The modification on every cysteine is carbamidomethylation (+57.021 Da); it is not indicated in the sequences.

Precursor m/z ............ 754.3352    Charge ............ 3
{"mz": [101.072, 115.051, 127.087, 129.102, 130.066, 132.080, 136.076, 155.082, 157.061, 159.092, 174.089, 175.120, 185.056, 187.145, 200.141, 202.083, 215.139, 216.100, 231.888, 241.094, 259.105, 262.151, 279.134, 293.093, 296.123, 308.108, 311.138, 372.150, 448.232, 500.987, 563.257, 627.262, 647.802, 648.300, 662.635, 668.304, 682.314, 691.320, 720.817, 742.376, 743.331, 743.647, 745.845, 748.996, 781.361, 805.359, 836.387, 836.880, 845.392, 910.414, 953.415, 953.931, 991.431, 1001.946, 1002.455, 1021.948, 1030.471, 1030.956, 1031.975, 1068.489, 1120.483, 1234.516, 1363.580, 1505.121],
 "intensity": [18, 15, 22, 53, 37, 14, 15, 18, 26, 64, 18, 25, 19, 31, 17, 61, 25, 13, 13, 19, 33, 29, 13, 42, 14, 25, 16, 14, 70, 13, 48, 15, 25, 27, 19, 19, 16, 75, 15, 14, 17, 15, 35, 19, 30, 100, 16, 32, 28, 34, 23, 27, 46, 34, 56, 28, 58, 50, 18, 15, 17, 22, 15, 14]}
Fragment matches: 101.072 is Q immonium, 127.087 is int. GP-CO, 155.082 is int. GP, 159.092 is W immonium, 174.089 is a2, 175.120 is y1, 185.056 is b2-NH3, 200.141 is int. AK, 202.083 is b2, 241.094 is b3-H2O, 259.105 is b3, 262.151 is y2, 372.150 is int. QNE, 448.232 is y3, 563.257 is y4, 668.304 is y16(3+), 691.320 is y5, 745.845 is y11(2+), 781.361 is y12(2+), 805.359 is y6, 836.387 is y13-H2O(2+), 836.880 is y13-NH3(2+), 845.392 is y13(2+), 953.415 is y15(2+), 991.431 is y7, 1001.946 is y16(2+), 1002.455 is y16(2+) M+1, 1021.948 is y17-NH3(2+), 1030.471 is y17(2+), 1120.483 is y8, 1234.516 is y9
Rank 1: SNGPSEQAKQNEWNQDWSR - 0.99
Calculated mass: 2259.9893 Da | Precursor mass error: -2.5 ppm | Share of listed intensity explained: 60% | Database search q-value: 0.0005 | From protein: RRM domain-containing protein (AXG93_4324s1470, A0A176W012) | Location: 99-117 | Organism: Marchantia polymorpha | Observed mass: 2259.984 Da | Termini: one end was not made by the enzyme | Stretches of unproven order: S1-N2, S5-E6, K9-Q10

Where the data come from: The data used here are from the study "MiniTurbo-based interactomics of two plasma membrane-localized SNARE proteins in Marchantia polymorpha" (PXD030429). The sample was sourced from Marchantia polymorpha. Streptavidin or Myc-Trap pulldown, on-bead trypsin digestion, stage-tip desalting; nanoLC C18 (EASY-nLC) coupled to Q Exactive (Plus), DDA Top10/Top15 HCD. Proteolysis: trypsin. Spectra were acquired by HCD fragmentation; the instrument was Q Exactive.